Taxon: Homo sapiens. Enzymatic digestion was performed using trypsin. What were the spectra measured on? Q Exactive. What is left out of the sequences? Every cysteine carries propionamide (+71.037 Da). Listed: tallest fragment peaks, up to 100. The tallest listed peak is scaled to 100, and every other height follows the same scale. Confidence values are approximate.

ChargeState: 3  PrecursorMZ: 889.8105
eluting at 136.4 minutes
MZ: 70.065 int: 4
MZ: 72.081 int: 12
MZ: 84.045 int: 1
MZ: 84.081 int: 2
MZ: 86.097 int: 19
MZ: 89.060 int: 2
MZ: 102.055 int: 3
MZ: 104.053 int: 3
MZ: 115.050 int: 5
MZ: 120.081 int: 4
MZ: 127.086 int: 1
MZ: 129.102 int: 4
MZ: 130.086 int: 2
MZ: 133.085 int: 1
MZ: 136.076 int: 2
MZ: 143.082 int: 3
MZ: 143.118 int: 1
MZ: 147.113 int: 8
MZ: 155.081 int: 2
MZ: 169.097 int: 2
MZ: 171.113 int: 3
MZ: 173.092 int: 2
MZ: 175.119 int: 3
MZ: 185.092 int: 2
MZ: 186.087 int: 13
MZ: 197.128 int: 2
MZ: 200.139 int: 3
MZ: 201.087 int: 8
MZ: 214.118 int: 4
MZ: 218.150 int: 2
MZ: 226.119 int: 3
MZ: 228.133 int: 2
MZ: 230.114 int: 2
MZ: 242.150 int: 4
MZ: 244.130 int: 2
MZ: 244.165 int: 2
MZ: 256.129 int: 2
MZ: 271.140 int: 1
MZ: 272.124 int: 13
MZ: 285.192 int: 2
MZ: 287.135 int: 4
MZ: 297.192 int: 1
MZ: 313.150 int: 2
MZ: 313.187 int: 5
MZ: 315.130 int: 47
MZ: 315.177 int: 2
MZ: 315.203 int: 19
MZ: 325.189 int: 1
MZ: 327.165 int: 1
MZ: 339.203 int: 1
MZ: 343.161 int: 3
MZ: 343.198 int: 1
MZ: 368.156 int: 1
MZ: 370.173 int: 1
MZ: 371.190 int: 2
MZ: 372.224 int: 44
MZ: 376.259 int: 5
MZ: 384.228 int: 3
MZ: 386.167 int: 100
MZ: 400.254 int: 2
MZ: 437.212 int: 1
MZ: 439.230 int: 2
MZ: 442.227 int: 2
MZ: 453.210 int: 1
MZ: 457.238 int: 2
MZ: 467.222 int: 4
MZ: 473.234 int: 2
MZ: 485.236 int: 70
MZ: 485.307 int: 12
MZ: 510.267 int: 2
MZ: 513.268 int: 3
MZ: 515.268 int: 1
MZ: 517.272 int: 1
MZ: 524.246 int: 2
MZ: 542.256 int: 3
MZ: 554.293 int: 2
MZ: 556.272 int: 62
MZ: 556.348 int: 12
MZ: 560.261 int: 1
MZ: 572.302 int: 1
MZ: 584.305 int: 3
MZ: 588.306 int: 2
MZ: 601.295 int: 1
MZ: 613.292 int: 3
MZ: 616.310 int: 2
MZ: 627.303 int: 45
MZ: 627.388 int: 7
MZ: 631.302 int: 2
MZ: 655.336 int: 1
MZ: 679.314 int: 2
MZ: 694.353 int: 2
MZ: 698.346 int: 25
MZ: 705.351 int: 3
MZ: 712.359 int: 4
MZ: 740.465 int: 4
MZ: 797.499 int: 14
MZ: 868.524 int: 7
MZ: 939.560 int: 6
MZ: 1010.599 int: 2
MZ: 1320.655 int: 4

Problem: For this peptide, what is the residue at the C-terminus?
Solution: The residue is lysine (K).

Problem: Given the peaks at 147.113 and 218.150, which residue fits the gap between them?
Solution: The two peaks differ by 71.037; this matches alanine (A), residue mass 71.037.

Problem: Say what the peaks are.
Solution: 147.113 (y1 +K), 218.150 (y2 +A), 315.203 (y3 +P), 372.224 (y4 +G), 485.307 (y5 +I), 556.348 (y6 +A), 627.388 (y7 +A), 740.465 (y8 +I), 868.524 (y10 +AG), 939.560 (y11 +A), 1010.599 (y12 +A), 115.050 (b1 +(+43.01)-A), 186.087 (b2 +A), 315.130 (b3 +E), 386.167 (b4 +A), 485.236 (b5 +V), 556.272 (b6 +A), 627.303 (b7 +A), 698.346 (b8 +A), 129.102 (y1-18), 130.086 (y1-17), 200.139 (y2-18), 297.192 (y3-18), 368.156 (b4-18), 467.222 (b5-18), 287.135 (a3), 457.238 (a5), 127.086 (int GP-28), 143.082 (int AA), 143.118 (int AV-28), 155.081 (int GP), 169.097 (int PA), 171.113 (int AV), 173.092 (int AT), 201.087 (int AE), 214.118 (int AAA), 226.119 (int GPA), 228.133 (int AVG), 230.114 (int TGA), 242.150 (int AVA), 244.130 (int TAA), 271.140 (int AAAG), 272.124 (int AEA), 313.187 (int AVAA), 339.203 (int AIGP), 343.198 (int TAAV), 371.190 (int AEAV), 70.065 (P immonium), 72.081 (V immonium), 84.045 (E-18 immonium), 84.081 (K-17 immonium), 86.097 (L/I immonium), 102.055 (E immonium), 104.053 (M immonium)

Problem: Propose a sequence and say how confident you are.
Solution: (+43.01)-AAEAVAAAVGTGATTAAVMAAAGIAAIGPAK
Conf.: good